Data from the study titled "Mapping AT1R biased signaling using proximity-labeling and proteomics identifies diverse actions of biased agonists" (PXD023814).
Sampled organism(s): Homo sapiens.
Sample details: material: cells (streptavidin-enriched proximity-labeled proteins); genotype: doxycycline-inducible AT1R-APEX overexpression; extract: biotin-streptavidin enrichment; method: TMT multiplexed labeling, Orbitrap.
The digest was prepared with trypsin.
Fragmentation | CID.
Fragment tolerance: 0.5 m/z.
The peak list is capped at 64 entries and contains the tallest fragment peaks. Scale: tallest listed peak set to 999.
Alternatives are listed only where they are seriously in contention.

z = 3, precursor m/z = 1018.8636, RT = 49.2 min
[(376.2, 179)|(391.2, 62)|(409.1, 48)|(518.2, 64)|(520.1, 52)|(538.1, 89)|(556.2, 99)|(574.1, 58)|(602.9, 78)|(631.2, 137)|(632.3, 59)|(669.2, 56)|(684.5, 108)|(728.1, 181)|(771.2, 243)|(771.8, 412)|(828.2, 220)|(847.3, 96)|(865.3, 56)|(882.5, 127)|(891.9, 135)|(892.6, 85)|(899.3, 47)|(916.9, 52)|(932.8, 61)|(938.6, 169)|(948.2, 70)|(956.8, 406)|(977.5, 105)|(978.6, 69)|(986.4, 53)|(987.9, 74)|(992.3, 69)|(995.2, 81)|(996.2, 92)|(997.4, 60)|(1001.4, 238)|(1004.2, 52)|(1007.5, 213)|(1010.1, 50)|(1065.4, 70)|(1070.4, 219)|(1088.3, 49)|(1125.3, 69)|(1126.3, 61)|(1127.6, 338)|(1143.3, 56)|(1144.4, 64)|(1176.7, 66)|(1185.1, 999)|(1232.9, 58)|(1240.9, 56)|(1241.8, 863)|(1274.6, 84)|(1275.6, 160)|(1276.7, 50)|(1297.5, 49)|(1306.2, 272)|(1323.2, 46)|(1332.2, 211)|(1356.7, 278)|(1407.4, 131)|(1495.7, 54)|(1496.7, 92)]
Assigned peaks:
y4 518.2
y5 631.2
y7 847.3
y8++ 602.9
y9++ 684.5
y10++ 728.1
y11++ 771.8
y12++ 828.2
y13++ 891.9
y14++ 956.8
y16++ 1070.4
y17++ 1127.6
y22+++ 938.6
b5 574.1
y15-H2O++ 1004.2
b5-H2O 556.2
b13-H2O 1495.7
b13-NH3 1496.7
y5 isotope 632.3
Best match: ELTTEIDNNIEQISSYK(tmt)SEITELR, 0.99
Molecular formula: C128[13C]4H217N32[15N]O49
Calculated mass: 3053.5607 Da
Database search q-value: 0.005
From protein: Keratin, type I cytoskeletal 10 (KRT10, P13645)
Location: 346-369
Species: Homo sapiens
Stretches of unproven order: E1-L2, T3-E5, I6-D7, N9-I10, S18-E19, T21-R24